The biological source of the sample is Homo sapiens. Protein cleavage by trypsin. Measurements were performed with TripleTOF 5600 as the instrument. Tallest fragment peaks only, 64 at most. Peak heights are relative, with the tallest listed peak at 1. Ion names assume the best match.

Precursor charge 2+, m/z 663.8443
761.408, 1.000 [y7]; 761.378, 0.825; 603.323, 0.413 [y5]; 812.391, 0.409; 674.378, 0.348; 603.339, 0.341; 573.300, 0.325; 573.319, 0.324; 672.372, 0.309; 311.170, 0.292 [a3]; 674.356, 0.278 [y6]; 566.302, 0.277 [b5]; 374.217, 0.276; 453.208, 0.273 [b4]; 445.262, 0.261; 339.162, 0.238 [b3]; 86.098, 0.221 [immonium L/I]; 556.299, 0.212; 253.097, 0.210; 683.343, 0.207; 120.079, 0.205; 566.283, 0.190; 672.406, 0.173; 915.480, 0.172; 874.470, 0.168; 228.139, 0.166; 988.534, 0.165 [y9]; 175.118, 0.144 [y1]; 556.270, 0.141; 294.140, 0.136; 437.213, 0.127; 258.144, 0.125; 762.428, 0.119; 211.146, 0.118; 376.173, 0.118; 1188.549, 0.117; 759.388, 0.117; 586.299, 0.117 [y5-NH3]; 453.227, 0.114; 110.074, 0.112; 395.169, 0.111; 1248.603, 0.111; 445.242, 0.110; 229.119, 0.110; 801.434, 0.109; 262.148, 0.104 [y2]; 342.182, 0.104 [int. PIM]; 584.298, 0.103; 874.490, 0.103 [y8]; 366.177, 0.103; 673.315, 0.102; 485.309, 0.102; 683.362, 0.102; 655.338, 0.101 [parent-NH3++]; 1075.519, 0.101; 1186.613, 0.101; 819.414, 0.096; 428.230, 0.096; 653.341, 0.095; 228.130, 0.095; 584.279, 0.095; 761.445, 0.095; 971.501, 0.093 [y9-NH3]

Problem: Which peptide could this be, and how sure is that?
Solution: [-17.0265]-QNINLSAPIMSR (confidence 0.99)

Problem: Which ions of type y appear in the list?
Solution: y1, y2, y5, y6, y7, y8 and y9.